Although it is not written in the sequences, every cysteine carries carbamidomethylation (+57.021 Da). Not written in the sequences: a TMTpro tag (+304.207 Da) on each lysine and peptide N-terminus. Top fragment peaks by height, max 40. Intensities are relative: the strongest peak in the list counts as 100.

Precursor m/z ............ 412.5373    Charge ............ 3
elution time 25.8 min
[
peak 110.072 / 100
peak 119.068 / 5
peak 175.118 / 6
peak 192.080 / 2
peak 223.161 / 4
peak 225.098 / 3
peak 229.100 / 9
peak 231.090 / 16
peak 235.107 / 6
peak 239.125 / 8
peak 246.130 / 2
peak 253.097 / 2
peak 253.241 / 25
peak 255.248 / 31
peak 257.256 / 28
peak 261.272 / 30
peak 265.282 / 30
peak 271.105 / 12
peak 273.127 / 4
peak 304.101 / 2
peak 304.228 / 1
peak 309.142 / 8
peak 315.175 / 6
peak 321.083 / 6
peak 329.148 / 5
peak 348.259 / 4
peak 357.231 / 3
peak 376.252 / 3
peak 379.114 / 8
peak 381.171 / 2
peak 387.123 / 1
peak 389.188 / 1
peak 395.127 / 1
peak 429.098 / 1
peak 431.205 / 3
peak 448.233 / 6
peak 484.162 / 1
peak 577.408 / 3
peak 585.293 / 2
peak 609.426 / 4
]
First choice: ACDHCLR (95%)
Formula: C43[13C]7H83N15[15N]2O15S2 | Calculated monoisotopic mass: 1234.5872 Da | Precursor error: +2.4 ppm | Share of listed intensity explained: 32% | Precursor neutral mass: 1234.590 Da
Fragment matches: 175.118: y(1)+ | 448.233: y(3)+ | 585.293: y(4)+ | 376.252: b(1)+ | 431.205: y(3)-NH3+ | 348.259: a(1)+ | 110.072: immonium H

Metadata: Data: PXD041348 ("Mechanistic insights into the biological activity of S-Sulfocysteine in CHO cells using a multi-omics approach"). The material is from Cricetulus griseus. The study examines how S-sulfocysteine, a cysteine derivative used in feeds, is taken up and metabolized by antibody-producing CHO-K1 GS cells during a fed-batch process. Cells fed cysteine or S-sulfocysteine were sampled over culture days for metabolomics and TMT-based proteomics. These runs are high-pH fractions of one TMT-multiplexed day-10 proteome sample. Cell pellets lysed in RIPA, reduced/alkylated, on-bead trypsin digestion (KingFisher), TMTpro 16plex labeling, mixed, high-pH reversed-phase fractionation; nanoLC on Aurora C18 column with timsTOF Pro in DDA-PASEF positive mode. Sample conditions: run type: fraction series; strain: CHO-K1 GS; material: cells; extract: tryptic peptides, high pH reversed-phase fraction; fraction: fraction 2. The sample was digested using trypsin. Tandem mass spectra were obtained on timsTOF Pro.